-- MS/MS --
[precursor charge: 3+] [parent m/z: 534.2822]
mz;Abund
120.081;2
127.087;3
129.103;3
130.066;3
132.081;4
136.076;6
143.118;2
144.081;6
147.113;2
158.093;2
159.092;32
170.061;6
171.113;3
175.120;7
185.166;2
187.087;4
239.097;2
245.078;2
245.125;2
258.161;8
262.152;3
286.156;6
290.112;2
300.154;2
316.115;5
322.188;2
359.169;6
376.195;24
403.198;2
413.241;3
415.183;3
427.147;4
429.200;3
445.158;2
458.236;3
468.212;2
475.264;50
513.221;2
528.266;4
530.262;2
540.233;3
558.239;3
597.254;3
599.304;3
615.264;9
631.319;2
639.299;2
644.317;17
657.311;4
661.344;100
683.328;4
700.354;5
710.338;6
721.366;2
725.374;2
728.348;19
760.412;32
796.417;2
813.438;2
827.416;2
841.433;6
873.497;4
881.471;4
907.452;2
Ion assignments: y1 at 175.120, y2 at 262.152, y3 at 376.195, y4 at 475.264, y5 at 661.344, y6 at 760.412, y7 at 873.497, b2 at 171.113, b4 at 413.241, b5 at 528.266, b6 at 657.311, b7 at 728.348, b8 at 841.433, y1-NH3 at 158.093, y2-NH3 at 245.125, y3-NH3 at 359.169, y4-NH3 at 458.236, y5-NH3 at 644.317, b6-H2O at 639.299, b7-H2O at 710.338, a2 at 143.118, a7 at 700.354, a8 at 813.438, internal ED at 245.078, internal VW-CO at 258.161, internal VW at 286.156, internal GIE at 300.154, internal DEA at 316.115, internal GIED at 415.183, internal DEAL at 429.200, internal EDEA at 445.158, immonium W at 159.092
Proposed sequence: LGIEDEALVWVNSR (prob. 99%)
Modified residues: none | Chemical formula: C71H113N19O23 | Monoisotopic mass: 1599.8257 Da | Error: -0.6 ppm | Bonds covered: 11 of 13

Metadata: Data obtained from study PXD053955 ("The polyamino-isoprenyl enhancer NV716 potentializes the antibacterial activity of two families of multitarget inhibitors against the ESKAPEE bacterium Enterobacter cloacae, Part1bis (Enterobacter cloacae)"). In terms of species, the sample is from Enterobacter cloacae. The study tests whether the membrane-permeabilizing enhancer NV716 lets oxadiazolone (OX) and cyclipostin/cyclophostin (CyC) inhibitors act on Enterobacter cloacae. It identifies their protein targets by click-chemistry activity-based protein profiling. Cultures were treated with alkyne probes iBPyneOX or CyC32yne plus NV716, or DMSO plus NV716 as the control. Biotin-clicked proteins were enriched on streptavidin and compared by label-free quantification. The sample: strain: ATCC 23355; material: cell lysate; extract: streptavidin enrichment of click-labelled proteins. The protease here was trypsin. MS used: Q Exactive Plus. Fragments with a clear isotope pattern were recalculated as singly charged ions.